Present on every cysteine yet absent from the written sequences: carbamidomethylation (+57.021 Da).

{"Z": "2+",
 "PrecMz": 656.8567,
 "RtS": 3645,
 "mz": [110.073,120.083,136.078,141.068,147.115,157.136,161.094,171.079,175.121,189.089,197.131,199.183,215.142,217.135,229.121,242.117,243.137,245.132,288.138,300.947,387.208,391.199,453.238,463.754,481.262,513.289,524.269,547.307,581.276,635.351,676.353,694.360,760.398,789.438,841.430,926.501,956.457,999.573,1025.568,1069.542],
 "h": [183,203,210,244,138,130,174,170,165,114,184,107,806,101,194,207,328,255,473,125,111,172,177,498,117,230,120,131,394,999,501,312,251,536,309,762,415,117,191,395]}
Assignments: 926.501: y8, 789.438: y7, 676.353: y6, 463.754: y8²⁺, 288.138: b2, 141.068: b1, 513.289: y9²⁺, 120.083: Imm-F, 1025.568: y9, 110.073: Imm-H, 175.121: y1, 547.307: y5, 524.269: b4, 387.208: b3
Sequence: [Carbamyl]-PFVHIEMLAGR
P(correct): 0.75
Alternative assignments: none of these (0.25)

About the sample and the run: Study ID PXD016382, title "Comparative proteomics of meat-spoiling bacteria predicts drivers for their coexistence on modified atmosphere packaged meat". Experimental condition: material: bacterial cells; medium: meat simulation medium; time: exponential growth phase. Digest: trypsin. Instrument and fragmentation method: Q Exactive HF-X, HCD.